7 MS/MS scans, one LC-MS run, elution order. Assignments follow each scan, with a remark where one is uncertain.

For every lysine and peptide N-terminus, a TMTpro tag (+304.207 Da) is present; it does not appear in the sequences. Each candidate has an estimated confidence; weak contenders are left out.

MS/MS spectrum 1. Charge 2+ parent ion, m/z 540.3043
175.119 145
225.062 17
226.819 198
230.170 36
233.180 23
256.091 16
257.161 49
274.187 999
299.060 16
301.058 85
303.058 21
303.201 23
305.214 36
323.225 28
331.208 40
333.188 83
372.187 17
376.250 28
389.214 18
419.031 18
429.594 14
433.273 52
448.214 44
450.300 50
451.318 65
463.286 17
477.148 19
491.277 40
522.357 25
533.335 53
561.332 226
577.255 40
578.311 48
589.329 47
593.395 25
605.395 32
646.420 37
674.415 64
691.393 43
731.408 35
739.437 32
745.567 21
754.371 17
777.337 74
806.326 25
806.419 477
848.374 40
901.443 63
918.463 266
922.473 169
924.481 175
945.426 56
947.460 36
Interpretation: GESLDVR (prob. 55%); else none of these (prob. 45%)
Assignments: y2 = 274.187 | b5 = 806.419 | y1 = 175.119 | y2-NH3 = 257.161 | b3 = 578.311 | y5 = 589.329 | b4 = 691.393 | b2 = 491.277 | intact tag = 305.214 | y3 = 389.214 | a2 = 463.286 | y3-NH3 = 372.187

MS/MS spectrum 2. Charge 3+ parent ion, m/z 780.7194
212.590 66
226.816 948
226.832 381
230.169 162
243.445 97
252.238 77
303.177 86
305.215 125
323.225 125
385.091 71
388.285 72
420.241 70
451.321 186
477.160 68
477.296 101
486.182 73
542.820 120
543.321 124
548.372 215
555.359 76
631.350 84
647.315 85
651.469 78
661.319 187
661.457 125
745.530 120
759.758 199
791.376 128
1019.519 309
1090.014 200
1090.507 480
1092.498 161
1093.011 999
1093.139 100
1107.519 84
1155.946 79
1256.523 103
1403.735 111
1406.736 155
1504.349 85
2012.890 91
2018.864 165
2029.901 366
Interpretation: none found

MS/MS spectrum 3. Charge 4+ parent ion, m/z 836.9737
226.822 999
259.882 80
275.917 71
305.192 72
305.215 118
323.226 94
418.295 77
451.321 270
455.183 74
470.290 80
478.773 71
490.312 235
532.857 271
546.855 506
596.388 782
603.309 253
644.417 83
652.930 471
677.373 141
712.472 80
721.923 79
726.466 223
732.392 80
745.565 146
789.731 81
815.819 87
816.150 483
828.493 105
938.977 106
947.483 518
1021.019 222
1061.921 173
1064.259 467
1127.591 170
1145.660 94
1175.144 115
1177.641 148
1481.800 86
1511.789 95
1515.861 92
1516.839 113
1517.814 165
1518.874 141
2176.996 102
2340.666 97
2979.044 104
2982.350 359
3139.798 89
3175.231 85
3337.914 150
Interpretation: KGNAIVLFPEGEQGNFKPTTER (prob. 90%)
Assignments: b6^2+ = 596.388 | y14^2+ = 947.483 | b5^2+ = 546.855 | b7^2+ = 652.930 | y5 = 603.309 | b4^2+ = 490.312 | b8^2+ = 726.466 | y15^2+ = 1021.019 | y9^2+ = 677.373 | intact tag = 305.215 | y14-NH3^2+ = 938.977 | y10 = 1481.800 | b7-NH3^2+ = 644.417 | y10-H2O^2+ = 732.392

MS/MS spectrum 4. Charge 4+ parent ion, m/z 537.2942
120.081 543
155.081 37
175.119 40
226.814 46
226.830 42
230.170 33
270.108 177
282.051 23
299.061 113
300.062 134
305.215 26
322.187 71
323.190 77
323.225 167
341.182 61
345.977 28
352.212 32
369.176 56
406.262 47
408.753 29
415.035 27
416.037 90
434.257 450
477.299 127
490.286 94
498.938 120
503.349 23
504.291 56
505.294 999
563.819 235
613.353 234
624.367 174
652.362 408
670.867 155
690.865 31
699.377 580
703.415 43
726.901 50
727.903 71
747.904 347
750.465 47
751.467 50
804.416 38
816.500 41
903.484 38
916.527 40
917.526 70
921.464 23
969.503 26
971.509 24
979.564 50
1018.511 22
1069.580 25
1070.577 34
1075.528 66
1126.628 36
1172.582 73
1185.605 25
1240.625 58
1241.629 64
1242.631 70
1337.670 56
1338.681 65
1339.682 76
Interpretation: unassigned

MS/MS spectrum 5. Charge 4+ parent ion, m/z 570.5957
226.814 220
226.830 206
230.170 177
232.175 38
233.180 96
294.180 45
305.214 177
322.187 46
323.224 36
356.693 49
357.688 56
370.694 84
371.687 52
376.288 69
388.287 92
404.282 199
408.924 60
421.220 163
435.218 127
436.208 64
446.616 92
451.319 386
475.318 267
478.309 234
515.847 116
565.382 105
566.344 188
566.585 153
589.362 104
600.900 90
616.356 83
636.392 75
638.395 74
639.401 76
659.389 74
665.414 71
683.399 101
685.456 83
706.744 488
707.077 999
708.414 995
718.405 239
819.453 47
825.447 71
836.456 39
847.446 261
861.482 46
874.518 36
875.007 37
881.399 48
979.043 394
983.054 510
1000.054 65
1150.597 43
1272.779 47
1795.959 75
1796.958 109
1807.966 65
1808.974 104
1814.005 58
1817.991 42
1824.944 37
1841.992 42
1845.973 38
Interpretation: no confident match

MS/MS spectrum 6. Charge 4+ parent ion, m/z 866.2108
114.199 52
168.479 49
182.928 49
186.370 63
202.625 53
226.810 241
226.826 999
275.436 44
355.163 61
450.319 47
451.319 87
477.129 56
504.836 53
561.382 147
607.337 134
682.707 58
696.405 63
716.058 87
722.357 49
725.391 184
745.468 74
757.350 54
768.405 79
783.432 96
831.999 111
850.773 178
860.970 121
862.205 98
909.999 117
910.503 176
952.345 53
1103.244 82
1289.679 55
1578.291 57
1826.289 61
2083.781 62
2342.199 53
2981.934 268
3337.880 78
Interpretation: unassigned

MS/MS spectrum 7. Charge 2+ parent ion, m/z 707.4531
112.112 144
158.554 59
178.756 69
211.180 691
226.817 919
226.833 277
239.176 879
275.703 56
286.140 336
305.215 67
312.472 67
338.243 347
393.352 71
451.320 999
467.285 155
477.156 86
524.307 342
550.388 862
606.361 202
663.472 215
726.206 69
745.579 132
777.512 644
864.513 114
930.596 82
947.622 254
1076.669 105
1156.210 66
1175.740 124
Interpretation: unidentified

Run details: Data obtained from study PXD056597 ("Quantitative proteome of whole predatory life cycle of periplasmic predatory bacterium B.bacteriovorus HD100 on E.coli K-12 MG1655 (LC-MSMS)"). Source organism: Bdellovibrio bacteriovorus HD100. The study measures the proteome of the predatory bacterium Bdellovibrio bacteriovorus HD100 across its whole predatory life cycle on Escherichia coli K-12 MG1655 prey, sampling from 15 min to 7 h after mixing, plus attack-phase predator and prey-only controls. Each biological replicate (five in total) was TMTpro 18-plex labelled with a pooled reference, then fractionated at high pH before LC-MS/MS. Sample conditions: strain: HD100 and K-12 MG1655; material: cell pellet; genotype: wild type; medium: Ca/HEPES buffer. Protein cleavage by trypsin. The instrument in this experiment was Orbitrap Fusion Lumos.